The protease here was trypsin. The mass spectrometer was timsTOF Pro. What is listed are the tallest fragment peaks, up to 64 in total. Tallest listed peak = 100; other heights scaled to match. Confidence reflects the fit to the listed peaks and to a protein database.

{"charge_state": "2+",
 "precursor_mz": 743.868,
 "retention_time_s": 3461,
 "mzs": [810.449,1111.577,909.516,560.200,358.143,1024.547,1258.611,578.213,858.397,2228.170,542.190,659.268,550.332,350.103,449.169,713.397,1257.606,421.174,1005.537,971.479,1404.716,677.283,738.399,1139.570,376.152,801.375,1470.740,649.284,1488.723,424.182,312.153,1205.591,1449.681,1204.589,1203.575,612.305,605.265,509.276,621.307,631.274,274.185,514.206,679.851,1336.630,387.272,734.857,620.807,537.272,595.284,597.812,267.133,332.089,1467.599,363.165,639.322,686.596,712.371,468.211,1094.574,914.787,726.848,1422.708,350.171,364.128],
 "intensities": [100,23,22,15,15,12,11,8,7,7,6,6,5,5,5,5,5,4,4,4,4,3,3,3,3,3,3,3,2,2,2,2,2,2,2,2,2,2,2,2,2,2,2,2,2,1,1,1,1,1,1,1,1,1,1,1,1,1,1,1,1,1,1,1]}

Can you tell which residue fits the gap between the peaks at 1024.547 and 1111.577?
The two peaks differ by 87.030; this matches serine (S), residue mass 87.032.

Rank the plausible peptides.
EVM(ox)SDVPYYIVR (99%)

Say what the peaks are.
{"y6": 810.449, "y9": 1111.577, "y7": 909.516, "b5-H2O": 560.200, "b3-H2O": 358.143, "y8": 1024.547, "y10": 1258.611, "b5": 578.213, "b6-H2O": 659.268, "y4": 550.332, "int. M(ox)SD": 350.103, "int. VM(ox)SD": 449.169, "y5": 713.397, "b6": 677.283, "b3": 376.152, "a6": 649.284, "b3-CH4SO": 312.153, "y10-H2O(2+) isotope": 621.307, "y2": 274.185, "y3": 387.272, "precursor-H2O(2+)": 734.857, "y10-H2O(2+)": 620.807, "int. PYYI": 537.272, "int. M(ox)SD-H2O": 332.089}